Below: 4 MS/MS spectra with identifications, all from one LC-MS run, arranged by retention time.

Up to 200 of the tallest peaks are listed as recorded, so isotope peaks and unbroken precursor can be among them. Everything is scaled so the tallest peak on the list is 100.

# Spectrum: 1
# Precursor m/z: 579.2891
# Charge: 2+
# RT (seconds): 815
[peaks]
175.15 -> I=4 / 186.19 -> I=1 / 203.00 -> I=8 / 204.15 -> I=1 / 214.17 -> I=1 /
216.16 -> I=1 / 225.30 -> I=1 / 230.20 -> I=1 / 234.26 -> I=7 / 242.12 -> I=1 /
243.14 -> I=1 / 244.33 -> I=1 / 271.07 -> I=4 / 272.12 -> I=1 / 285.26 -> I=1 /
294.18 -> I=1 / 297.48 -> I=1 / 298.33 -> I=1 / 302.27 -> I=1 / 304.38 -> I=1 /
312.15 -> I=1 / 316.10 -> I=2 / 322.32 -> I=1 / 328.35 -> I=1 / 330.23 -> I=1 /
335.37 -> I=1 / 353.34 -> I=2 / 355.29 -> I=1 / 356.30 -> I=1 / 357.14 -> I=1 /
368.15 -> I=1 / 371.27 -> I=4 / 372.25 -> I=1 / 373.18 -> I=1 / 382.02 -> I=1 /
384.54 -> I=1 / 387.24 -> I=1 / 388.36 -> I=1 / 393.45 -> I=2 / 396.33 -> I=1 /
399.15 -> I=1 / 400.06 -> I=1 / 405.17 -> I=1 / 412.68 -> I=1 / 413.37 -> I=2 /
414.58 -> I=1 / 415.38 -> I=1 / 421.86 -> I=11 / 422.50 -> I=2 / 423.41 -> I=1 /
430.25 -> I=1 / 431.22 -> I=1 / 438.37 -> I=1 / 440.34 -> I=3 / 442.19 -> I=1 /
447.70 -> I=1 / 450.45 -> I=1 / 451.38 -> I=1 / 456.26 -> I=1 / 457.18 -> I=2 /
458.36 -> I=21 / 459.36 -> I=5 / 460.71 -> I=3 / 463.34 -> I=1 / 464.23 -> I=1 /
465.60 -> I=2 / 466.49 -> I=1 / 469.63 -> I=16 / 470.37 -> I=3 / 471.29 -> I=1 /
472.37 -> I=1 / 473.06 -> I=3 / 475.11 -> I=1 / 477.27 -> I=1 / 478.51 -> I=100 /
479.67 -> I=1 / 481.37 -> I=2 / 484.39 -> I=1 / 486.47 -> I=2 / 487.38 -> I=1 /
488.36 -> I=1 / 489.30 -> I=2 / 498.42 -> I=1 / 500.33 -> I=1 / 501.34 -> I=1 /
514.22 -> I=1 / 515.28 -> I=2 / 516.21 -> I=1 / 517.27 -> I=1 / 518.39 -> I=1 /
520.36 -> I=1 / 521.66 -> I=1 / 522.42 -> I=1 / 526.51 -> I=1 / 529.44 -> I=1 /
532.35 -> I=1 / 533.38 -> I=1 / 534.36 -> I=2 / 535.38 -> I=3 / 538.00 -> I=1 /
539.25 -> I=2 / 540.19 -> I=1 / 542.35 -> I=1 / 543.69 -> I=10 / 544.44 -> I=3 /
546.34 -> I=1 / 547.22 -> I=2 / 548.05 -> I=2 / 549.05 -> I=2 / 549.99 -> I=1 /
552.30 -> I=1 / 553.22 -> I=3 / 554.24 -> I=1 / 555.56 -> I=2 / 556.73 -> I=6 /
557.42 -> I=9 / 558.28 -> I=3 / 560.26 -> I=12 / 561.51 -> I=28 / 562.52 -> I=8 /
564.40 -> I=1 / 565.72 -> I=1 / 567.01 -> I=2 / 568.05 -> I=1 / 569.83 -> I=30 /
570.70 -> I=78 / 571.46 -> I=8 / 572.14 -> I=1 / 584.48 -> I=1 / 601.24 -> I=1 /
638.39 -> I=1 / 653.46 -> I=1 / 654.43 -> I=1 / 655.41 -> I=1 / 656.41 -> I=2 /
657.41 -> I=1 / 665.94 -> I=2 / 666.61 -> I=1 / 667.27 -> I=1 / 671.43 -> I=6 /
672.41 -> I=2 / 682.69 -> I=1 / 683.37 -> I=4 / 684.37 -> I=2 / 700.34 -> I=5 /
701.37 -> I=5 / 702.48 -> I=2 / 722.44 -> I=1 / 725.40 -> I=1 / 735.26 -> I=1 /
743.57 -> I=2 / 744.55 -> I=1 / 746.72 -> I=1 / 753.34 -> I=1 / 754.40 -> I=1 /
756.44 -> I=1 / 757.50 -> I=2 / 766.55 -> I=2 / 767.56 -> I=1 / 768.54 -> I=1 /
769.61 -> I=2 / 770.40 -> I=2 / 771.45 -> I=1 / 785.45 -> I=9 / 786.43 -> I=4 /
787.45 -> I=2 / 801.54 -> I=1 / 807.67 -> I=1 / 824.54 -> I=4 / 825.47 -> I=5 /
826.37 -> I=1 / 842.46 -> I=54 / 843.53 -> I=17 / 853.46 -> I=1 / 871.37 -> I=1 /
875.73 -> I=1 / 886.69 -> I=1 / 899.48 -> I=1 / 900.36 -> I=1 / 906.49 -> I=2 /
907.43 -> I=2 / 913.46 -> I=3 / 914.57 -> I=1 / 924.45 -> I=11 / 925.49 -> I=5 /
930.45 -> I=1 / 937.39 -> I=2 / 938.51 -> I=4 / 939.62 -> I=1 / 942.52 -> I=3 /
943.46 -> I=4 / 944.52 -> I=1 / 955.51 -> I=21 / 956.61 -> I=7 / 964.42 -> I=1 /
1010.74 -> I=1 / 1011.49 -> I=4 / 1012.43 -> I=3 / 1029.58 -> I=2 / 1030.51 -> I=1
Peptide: AMIGNNVSHSK
Estimated probability: 0.99
Mods: none | Precursor mass error: -1.9 ppm | Explained intensity: 58% | Measured neutral mass: 1156.564 Da | Residues the ladder does not order: none
Annotated peaks: 234.26 (y2), 371.27 (y3), 458.36 (y4), 557.42 (y5), 671.43 (y6), 785.45 (y7), 842.46 (y8), 421.86 (y8++), 955.51 (y9), 478.51 (y9++), 543.69 (y10++), 203.00 (b2), 700.34 (b7), 924.45 (b9), 1011.49 (b10), 440.34 (y4-H2O), 824.54 (y8-H2O), 825.47 (y8-NH3), 938.51 (y9-NH3), 683.37 (b7-NH3), 906.49 (b9-H2O), 175.15 (a2), 570.70 (prec-H2O++), 372.25 (y3 M+1), 558.28 (y5 M+1), 672.41 (y6 M+1), 684.37 (b7-NH3 M+1), 786.43 (y7 M+1), 826.37 (y8-NH3 M+1), 843.53 (y8 M+1), 925.49 (b9 M+1), 939.62 (y9-NH3 M+1), 956.61 (y9 M+1), 1012.43 (b10 M+1)

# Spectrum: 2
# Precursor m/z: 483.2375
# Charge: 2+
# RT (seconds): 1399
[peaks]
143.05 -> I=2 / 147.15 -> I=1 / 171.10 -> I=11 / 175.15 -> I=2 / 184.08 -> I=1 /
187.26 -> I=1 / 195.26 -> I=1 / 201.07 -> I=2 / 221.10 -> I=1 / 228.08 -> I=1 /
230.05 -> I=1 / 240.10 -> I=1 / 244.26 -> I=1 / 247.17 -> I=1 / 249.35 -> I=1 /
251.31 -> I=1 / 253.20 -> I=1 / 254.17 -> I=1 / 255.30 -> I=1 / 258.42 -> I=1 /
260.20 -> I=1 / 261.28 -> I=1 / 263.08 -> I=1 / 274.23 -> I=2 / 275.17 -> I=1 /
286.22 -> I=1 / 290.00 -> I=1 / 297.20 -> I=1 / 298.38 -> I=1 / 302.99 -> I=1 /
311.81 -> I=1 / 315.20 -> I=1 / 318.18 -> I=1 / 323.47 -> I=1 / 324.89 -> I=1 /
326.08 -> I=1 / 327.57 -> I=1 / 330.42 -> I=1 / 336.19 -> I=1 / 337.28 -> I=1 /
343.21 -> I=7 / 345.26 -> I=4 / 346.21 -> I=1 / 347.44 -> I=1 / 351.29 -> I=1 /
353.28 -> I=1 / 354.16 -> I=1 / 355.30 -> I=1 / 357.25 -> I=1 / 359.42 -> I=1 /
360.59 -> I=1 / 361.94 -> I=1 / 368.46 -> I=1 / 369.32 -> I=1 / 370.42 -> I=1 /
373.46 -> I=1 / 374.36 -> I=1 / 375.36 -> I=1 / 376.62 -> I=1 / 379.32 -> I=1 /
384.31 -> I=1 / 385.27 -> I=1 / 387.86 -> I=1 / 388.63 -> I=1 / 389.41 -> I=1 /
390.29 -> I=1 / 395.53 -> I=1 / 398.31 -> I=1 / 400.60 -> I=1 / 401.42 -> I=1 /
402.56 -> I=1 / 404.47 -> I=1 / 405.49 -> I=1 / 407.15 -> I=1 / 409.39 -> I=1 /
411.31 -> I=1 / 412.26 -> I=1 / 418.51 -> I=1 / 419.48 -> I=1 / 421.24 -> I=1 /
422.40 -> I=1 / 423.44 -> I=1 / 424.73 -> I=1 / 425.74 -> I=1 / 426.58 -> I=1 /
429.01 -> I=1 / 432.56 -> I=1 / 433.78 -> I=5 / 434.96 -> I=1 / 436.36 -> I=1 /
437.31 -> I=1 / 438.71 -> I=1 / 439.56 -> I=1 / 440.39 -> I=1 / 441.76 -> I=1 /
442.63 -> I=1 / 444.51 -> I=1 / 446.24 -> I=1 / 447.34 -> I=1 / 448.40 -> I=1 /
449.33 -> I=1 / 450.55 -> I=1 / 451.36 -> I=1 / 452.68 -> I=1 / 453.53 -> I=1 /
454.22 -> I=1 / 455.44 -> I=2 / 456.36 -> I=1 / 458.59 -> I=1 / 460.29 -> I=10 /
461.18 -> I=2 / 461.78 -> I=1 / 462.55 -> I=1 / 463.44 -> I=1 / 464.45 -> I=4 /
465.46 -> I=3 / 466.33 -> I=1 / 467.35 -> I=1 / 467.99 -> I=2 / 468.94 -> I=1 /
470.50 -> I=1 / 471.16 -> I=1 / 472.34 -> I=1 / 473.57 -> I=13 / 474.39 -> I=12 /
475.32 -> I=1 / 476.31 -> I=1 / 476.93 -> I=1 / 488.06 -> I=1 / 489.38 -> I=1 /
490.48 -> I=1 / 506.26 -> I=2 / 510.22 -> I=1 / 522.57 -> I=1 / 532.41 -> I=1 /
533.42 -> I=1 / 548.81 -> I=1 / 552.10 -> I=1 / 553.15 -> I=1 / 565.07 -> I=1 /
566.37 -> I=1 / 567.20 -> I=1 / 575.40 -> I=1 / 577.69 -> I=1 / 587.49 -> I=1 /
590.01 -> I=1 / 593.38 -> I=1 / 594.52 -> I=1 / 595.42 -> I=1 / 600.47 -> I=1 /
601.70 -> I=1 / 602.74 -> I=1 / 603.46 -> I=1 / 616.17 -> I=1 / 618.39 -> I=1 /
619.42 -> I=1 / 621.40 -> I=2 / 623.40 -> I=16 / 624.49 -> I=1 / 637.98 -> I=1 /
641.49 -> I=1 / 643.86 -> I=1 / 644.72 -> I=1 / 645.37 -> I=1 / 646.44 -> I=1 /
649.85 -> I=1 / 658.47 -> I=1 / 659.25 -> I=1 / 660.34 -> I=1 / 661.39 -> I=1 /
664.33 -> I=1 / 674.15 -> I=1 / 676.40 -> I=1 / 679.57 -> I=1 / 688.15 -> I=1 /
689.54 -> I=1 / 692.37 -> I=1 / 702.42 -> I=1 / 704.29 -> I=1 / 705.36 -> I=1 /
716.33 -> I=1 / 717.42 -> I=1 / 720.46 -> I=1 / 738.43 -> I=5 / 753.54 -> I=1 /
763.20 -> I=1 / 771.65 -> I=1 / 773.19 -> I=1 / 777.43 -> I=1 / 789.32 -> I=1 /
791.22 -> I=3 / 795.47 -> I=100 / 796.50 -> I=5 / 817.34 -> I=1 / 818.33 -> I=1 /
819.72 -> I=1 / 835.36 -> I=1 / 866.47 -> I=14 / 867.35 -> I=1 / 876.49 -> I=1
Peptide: VAGDYDAVR
Estimated probability: 0.99
Mods: none | Precursor mass error: -1.0 ppm | Explained intensity: 60% | Measured neutral mass: 964.460 Da | Residues the ladder does not order: A7-V8
Annotated peaks: 175.15 (y1), 345.26 (y3), 460.29 (y4), 623.40 (y5), 738.43 (y6), 795.47 (y7), 866.47 (y8), 433.78 (y8++), 171.10 (b2), 343.21 (b4), 506.26 (b5), 143.05 (a2), 461.18 (y4 M+1), 624.49 (y5 M+1), 796.50 (y7 M+1), 867.35 (y8 M+1)

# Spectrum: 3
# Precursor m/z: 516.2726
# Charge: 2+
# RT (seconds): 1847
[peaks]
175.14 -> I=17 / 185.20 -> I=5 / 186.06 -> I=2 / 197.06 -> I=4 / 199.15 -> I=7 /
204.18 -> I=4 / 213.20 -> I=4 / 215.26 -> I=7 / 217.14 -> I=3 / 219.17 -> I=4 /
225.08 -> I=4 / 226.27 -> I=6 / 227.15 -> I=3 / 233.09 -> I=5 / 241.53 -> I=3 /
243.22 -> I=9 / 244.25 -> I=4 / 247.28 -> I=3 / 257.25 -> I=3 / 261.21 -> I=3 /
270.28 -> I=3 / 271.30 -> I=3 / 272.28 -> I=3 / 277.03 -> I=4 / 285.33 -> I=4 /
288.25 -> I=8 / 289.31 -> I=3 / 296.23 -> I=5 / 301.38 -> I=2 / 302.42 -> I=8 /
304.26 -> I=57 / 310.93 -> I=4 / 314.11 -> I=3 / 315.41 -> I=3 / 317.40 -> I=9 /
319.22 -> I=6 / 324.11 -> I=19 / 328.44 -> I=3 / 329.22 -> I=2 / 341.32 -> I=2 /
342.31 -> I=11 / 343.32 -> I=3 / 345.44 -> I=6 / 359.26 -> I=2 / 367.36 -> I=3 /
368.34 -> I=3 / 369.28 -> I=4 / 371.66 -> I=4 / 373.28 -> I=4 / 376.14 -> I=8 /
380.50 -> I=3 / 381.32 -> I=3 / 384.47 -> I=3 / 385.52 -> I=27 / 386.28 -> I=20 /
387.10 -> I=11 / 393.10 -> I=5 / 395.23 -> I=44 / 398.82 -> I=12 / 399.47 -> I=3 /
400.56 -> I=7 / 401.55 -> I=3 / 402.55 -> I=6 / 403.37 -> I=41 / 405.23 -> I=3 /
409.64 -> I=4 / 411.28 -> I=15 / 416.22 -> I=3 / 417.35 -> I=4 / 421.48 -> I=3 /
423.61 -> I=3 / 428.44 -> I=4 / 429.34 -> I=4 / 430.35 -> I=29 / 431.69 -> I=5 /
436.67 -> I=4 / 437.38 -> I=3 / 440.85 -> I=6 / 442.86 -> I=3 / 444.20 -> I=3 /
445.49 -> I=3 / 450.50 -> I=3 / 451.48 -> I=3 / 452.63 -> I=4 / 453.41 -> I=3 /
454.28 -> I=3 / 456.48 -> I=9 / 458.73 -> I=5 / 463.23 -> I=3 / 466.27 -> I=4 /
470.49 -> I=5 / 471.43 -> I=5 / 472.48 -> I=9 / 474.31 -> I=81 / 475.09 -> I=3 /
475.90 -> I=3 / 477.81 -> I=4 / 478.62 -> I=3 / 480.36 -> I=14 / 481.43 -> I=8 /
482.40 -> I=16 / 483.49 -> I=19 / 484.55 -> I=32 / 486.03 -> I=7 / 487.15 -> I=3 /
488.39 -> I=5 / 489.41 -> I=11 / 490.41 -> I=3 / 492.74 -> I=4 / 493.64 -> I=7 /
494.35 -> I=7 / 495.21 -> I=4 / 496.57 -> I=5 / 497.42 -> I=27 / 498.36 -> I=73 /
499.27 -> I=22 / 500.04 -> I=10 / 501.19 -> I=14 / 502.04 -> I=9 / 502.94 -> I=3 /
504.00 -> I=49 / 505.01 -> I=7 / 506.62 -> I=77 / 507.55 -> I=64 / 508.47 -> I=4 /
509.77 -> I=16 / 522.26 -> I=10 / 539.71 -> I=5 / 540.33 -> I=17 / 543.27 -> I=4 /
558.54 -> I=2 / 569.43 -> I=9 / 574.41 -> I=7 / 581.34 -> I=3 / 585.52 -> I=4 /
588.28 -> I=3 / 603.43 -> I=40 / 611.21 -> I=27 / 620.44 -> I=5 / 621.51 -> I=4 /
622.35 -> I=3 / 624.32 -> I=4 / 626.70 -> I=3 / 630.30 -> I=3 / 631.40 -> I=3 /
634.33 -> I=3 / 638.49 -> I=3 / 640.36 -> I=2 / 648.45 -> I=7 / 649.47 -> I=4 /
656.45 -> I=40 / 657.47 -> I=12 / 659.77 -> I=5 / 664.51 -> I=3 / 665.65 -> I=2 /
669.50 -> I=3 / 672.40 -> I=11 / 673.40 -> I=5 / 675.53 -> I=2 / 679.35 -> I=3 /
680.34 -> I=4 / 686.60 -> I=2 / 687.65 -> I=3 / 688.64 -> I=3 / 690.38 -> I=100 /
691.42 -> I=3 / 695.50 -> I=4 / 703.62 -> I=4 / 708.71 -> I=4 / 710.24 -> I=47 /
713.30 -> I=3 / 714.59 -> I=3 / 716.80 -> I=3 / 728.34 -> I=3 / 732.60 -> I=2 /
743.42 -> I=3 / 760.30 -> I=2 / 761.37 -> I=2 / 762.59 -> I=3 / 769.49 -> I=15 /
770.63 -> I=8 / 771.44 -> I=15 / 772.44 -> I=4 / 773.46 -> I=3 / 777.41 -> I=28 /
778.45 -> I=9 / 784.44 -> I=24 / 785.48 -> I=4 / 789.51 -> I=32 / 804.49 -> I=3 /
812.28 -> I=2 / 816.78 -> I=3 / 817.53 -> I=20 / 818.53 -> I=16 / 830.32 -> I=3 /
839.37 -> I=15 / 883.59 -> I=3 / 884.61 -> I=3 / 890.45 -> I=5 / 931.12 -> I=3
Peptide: EIVSEAVER
Estimated probability: 0.99
Mods: none | Precursor mass error: +1.1 ppm | Explained intensity: 26% | Measured neutral mass: 1030.531 Da | Residues the ladder does not order: E1-I2
Annotated peaks: 175.14 (y1), 304.26 (y2), 403.37 (y3), 474.31 (y4), 603.43 (y5), 302.42 (y5++), 690.38 (y6), 789.51 (y7), 395.23 (y7++), 243.22 (b2), 342.31 (b3), 429.34 (b4), 672.40 (y6-H2O), 771.44 (y7-H2O), 411.28 (b4-H2O), 540.33 (b5-H2O), 215.26 (a2), 691.42 (y6 M+1)

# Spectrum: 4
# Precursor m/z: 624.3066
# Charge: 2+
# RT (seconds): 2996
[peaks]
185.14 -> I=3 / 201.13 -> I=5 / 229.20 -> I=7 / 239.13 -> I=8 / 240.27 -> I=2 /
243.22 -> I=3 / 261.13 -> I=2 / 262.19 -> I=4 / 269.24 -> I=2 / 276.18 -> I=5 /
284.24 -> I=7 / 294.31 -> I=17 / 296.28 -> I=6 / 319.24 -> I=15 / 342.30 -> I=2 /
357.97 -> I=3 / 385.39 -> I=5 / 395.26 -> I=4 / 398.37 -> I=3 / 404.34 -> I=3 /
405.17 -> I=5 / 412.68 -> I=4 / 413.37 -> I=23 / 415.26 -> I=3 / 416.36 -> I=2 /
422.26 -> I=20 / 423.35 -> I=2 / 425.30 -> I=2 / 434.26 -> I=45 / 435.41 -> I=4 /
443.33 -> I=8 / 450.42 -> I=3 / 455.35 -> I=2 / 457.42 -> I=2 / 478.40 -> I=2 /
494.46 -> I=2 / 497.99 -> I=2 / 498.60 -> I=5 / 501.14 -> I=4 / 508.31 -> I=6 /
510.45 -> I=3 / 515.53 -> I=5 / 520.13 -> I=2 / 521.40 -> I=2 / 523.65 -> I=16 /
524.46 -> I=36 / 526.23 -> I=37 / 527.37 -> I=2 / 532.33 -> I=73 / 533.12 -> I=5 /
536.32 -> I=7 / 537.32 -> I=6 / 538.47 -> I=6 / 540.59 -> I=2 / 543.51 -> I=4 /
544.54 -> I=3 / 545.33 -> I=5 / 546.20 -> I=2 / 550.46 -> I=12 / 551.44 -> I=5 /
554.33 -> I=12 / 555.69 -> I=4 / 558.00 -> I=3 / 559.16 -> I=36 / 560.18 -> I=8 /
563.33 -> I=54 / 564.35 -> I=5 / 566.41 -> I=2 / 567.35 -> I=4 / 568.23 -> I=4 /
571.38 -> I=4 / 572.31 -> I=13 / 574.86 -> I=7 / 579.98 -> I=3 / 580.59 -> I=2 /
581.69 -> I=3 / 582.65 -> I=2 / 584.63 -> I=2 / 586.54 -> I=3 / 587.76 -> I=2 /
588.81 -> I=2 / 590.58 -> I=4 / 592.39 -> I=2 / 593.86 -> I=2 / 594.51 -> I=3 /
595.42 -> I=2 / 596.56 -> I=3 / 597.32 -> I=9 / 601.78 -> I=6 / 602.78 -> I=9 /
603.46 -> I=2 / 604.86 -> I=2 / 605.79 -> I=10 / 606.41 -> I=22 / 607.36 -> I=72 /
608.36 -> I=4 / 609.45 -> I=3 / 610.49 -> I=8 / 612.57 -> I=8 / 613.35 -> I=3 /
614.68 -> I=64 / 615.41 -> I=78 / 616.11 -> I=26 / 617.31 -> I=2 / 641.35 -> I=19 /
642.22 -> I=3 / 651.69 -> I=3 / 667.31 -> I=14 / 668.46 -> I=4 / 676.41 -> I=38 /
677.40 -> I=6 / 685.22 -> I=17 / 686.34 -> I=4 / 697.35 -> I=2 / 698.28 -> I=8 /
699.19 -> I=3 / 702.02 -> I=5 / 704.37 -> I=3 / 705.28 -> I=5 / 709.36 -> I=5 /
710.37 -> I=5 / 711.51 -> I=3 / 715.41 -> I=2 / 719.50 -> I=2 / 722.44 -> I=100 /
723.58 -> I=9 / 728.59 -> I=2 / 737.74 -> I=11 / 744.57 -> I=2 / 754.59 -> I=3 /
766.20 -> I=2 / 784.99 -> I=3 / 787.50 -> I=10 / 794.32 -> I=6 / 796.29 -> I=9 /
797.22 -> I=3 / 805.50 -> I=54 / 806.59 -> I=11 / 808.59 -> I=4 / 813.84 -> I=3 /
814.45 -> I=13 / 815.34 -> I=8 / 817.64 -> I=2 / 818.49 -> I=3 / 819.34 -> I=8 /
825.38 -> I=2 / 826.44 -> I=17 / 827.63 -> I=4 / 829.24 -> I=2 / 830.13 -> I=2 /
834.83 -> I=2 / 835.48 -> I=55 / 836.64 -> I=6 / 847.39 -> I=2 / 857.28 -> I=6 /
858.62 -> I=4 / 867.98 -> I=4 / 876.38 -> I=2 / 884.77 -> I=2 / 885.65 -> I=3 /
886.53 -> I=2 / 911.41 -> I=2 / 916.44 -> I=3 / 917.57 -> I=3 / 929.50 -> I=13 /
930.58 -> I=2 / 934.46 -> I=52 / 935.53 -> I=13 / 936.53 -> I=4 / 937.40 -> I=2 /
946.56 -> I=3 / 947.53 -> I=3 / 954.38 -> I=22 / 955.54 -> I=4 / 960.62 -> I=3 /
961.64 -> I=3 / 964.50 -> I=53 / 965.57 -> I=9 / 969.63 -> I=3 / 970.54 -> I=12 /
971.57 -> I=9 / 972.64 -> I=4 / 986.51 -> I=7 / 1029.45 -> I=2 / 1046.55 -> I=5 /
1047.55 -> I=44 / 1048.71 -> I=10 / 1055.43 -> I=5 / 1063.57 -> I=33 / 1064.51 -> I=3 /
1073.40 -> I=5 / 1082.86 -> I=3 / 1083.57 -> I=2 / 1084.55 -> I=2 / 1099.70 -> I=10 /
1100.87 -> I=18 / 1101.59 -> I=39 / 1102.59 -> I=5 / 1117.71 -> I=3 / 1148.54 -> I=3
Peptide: VTIEELEDGSR
Estimated probability: 0.99
Mods: none | Precursor mass error: -4.4 ppm | Explained intensity: 29% | Measured neutral mass: 1246.599 Da | Residues the ladder does not order: V1-T2, S10-R11
Annotated peaks: 262.19 (y2), 319.24 (y3), 434.26 (y4), 563.33 (y5), 676.41 (y6), 805.50 (y7), 934.46 (y8), 1047.55 (y9), 524.46 (y9++), 201.13 (b2), 443.33 (b4), 572.31 (b5), 814.45 (b7), 929.50 (b8), 986.51 (b9), 545.33 (y5-H2O), 916.44 (y8-H2O), 296.28 (b3-H2O), 425.30 (b4-H2O), 554.33 (b5-H2O), 615.41 (prec-H2O++), 435.41 (y4 M+1), 564.35 (y5 M+1), 677.40 (y6 M+1), 806.59 (y7 M+1), 815.34 (b7 M+1), 930.58 (b8 M+1), 935.53 (y8 M+1), 1048.71 (y9 M+1)

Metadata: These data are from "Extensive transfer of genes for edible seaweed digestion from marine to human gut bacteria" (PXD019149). This one is from Bacteroides thetaiotaomicron. Sample details: strain: 3731. Proteins were subjected to digestion with trypsin. Instrument: LTQ Orbitrap Classic (fragmentation by CID). Fragments were measured at unit resolution, so match them within 0.5 m/z.